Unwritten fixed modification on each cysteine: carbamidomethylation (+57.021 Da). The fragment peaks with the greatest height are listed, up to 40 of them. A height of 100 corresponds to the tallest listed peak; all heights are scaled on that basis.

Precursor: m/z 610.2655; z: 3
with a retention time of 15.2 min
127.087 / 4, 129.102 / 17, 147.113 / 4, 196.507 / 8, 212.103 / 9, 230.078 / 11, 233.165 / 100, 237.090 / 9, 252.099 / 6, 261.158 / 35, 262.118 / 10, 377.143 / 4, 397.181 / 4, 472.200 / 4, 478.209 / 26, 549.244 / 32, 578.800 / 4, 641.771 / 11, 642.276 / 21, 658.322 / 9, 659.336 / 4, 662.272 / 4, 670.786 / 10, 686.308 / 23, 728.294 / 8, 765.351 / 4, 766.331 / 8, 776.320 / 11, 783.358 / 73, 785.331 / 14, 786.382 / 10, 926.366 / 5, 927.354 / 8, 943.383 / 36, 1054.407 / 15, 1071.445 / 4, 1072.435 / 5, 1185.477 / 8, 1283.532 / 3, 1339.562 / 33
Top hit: LFNDGPNQCPHAGCNK (confidence 99%)
Monoisotopic mass: 1827.7781 Da
Share of listed intensity explained: 78%
Cleavages seen: 11 of 15
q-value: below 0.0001
Protein match: RNA polymerase II transcription factor B subunit 3 (SMACR_05776, A0A8S8ZK43)
Measured neutral mass: 1827.775 Da
Annotated peaks:
y1-H2O 129.102
y1 147.113
int(PN) 212.103
int(ND) 230.078
a2 233.165
b2 261.158
int(FN) 262.118
int(FND) 377.143
int(GPNQ) 397.181
y8^2+ 472.200
y4 478.209
y5 549.244
y11^2+ 641.771
y6 686.308
y7-NH3 766.331
b14-NH3^2+ 776.320
y7 783.358
y8-NH3 926.366
y8 943.383
y9-NH3 1054.407
y9 1071.445
y10 1185.477
y12 1339.562

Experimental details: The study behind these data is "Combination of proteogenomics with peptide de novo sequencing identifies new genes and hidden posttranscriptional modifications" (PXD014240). The biological material was derived from Sordaria macrospora. The proteins were cleaved with trypsin.